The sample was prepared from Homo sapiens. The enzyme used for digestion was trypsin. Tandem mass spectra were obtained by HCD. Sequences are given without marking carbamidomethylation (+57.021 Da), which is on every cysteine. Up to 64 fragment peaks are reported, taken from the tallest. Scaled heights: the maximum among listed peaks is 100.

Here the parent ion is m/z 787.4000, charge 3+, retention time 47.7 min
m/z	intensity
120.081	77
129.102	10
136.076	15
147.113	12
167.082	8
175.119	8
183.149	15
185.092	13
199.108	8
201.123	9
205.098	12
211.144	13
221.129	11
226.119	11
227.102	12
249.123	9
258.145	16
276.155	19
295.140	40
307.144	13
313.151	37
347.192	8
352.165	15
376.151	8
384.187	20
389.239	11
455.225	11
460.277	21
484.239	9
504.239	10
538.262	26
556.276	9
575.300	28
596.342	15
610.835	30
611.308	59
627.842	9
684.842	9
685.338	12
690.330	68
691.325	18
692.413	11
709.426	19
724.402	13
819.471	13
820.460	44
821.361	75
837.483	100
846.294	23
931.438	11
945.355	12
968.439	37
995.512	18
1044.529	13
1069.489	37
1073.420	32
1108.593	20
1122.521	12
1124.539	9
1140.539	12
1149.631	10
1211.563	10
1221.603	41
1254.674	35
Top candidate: LPIGNTIQPSQAATFMN(+0.98)DAIEK (confidence 0.99)
Monoisotopic mass: 2359.1730 Da
Mass error: +2.2 ppm
Matched intensity: 55%
Backbone bonds with an ion: 13 of 21
Protein match: U4/U6 small nuclear ribonucleoprotein Prp3 (PRPF3, O43395)
What each peak is:
y(1)	147.11
y(2)	276.16
y(3)	389.24
y(4)	460.28
y(5)	575.30
y(6)	690.33
y(8)	968.44
y(9)	1069.49
y(11)	1211.56
b(2)	211.14
b(6)	596.34
b(7)	709.43
b(8)	837.48
b(11)	1149.63
y(1)-H2O	129.10
y(2)-H2O	258.15
y(10)-H2O	1122.52
b(8)-H2O	819.47
b(8)-NH3	820.46
a(2)	183.15
int(PS-H2O)	167.08
int(PS)	185.09
int(TF-CO)	221.13
int(QP)	226.12
int(TF)	249.12
int(QPS-H2O)	295.14
int(QPS)	313.15
int(PSQA)	384.19
int(PSQAA)	455.23
int(PSQAAT)	556.28
immonium F	120.08